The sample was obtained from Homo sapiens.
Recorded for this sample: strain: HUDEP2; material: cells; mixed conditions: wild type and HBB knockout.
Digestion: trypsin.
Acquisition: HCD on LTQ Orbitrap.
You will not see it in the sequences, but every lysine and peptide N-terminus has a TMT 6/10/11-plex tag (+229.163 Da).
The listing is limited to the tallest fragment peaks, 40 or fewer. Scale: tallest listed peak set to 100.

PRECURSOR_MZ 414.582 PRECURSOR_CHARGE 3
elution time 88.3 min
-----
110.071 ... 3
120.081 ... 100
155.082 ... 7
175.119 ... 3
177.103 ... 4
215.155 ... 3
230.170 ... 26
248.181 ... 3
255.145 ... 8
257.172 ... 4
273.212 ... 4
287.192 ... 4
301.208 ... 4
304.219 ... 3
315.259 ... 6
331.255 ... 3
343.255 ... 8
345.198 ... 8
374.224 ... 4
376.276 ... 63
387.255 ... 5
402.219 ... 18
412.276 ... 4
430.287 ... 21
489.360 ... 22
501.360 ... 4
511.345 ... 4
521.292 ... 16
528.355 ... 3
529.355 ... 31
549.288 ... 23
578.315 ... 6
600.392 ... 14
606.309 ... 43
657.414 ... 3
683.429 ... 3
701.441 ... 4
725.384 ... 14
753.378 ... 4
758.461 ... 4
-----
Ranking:
1) DGFGFIK [0.99]
Formula: C54[13C]8H94N10[15N]2O14
Theoretical neutral mass: 1240.7222 Da
Share of listed intensity explained: 67%
Backbone bonds with an ion: 6 of 6
Protein match: Cold shock domain-containing protein E1 (CSDE1, O75534)
Taxon: Homo sapiens
Order not fixed by the main ion series: none
Annotated peaks: 120.081 is Imm-F | 230.170 is intact tag | 345.198 is b1 | 374.224 is a2 | 376.276 is y1 | 402.219 is b2 | 489.360 is y2 | 521.292 is a3 | 549.288 is b3 | 578.315 is a4 | 606.309 is b4 | 725.384 is a5 | 753.378 is b5